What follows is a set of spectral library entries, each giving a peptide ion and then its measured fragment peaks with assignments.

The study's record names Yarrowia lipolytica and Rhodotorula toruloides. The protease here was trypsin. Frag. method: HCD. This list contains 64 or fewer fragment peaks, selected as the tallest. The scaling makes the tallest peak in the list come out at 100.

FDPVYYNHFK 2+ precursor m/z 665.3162
110.0705 1 Imm-H
120.0798 10 Imm-F
129.1014 1 y_1-H2O
130.0852 1 y_1-NH3
136.0747 2 Imm-Y
147.1118 3 y_1
169.1325 28 internal PV-CO
191.1167 2
197.1275 19 internal PV
213.0859 1 internal DP
217.0962 6
226.1177 2
235.1066 11 a_2
259.0922 1
263.1017 10 b_2
272.1689 2
294.1804 4 y_2
312.1548 3 internal DPV
342.1274 1
354.1764 8
360.1523 4 b_3
360.1929 4 internal PVY
387.6812 2
415.1713 2 internal YNH
422.2015 2
431.2360 7 y_3
436.2077 2 y_6^2+
440.2129 1
459.2223 2 b_4
461.2161 2
470.6893 2
485.7425 4 y_7^2+
525.2621 2
525.7552 5 y_8-NH3^2+
534.2685 100 y_8^2+
545.2817 5 y_4
550.2454 1
578.2352 2 internal YYNH
591.7817 9 y_9^2+
622.2827 2 b_5
648.3018 1
691.3223 2 y_5-NH3
708.3450 16 y_5
725.3040 3
769.3826 2
770.3816 3
774.3572 5 internal PVYYNH
853.3958 1
854.3818 5 y_6-NH3
868.4506 2
869.4531 4
871.4088 72 y_6
890.4487 1
921.4247 4
939.4344 1
953.4612 2
969.5212 1
970.4770 19 y_7
1050.5049 3 y_8-NH3
1067.5295 33 y_8
1069.5439 1
1070.5691 2
1119.5426 1
1182.5573 2 y_9
Estimated probability: 99%